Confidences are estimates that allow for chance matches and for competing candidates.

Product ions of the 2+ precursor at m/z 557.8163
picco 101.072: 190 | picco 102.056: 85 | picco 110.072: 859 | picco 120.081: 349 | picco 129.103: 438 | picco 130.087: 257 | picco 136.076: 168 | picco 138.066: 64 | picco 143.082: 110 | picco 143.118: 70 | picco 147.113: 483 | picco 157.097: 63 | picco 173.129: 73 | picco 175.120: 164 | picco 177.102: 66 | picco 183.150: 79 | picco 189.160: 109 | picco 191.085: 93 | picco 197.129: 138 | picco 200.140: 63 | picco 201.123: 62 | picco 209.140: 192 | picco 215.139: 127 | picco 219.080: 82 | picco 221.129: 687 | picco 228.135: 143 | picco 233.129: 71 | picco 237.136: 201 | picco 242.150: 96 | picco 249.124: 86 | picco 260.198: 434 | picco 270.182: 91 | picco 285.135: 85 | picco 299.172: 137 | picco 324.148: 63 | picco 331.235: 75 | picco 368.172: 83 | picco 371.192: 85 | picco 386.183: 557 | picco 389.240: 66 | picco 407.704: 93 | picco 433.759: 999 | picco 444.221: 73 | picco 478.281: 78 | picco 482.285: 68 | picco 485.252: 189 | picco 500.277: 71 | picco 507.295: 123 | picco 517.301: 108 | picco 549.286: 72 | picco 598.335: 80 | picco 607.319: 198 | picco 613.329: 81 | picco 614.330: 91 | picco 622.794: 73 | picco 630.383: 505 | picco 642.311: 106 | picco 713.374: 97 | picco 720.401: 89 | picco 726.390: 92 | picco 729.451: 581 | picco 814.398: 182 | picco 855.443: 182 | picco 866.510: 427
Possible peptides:
* TFHVLQELK | 0.99
PTMs: none | Calculated monoisotopic mass: 1113.6182 Da | Mass error: -0.2 ppm | Share of listed intensity explained: 72% | Backbone bonds with an ion: 8 of 8 | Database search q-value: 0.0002 | From protein: Microtubule actin crosslinking factor 1 (MACF1, A0A8V0Z4R2) | Location: 1606-1614 | Measured neutral mass: 1113.618 Da | Residues the ladder does not order: none
Interpreted peaks: 433.759 [y7^2]; 110.072 [immonium H]; 221.129 [a2]; 729.451 [y6]; 386.183 [b3]; 630.383 [y5]; 147.113 [y1]; 129.103 [y1-H2O]; 260.198 [y2]; 866.510 [y7]; 120.081 [immonium F]; 130.087 [y1-NH3]; 237.136 [HV internal]; 209.140 [HV-CO internal]; 101.072 [immonium Q]; 485.252 [b4]; 855.443 [b7]; 507.295 [y8^2]; 517.301 [y4]; 242.150 [LQ internal]; 726.390 [b6]; 249.124 [b2]; 102.056 [immonium E]; 285.135 [FH internal]; 368.172 [b3-H2O]; 598.335 [b5]; 478.281 [HVLQ internal]; 500.277 [y4-NH3]; 389.240 [y3]
Another precursor seems to contribute: EIQNASHHVVM[Oxidation]ITGDNPLTAC[Carbamidomethyl]HVAR (5+, m/z 558.07): 175.120 [y1]; 371.192 [b3]; 482.285 [y4]; 642.311 [y5]; 814.398 [y7]

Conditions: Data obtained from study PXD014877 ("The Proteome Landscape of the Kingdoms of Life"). Sample conditions: organism: Gallus gallus; fraction: high-pH fraction 7. The proteins underwent trypsin digestion. For these measurements the instrument was Q Exactive and fragmentation was done by HCD.